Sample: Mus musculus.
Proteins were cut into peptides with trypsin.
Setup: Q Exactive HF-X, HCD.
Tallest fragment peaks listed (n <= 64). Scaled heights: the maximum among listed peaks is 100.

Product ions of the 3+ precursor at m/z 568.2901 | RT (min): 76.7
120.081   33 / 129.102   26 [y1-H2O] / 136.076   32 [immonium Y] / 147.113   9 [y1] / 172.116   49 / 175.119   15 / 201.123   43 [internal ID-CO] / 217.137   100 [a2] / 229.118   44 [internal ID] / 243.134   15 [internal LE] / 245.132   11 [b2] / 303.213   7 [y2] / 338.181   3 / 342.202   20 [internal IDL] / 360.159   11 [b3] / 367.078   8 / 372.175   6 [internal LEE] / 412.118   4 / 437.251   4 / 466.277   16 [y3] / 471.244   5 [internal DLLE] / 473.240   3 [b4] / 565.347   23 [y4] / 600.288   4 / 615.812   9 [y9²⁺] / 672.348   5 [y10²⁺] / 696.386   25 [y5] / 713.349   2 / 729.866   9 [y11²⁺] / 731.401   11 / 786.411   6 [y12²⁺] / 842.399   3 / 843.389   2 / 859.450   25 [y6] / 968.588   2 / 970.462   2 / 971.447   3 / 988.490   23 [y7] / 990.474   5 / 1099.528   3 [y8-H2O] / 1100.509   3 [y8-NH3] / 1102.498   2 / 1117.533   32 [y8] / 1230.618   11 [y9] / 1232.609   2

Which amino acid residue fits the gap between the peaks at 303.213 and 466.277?
Measured gap 163.064 versus residue mass 163.063: a match to tyrosine (Y).

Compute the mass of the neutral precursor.
1701.848 Da, found by subtracting 1.00728 from the m/z and multiplying the difference by 3.

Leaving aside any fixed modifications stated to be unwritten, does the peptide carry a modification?
Nope.

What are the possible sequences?
MIDLLEEYMVYRK
Reliability: almost certain
Close rivals: none

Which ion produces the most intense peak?
The ion a2 accounts for m/z 217.137: the first 2 residues (MI), charge 1+, minus CO.

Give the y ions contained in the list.
y1, y2, y3, y4, y5, y6, y7, y8, y9, y10, y11 and y12.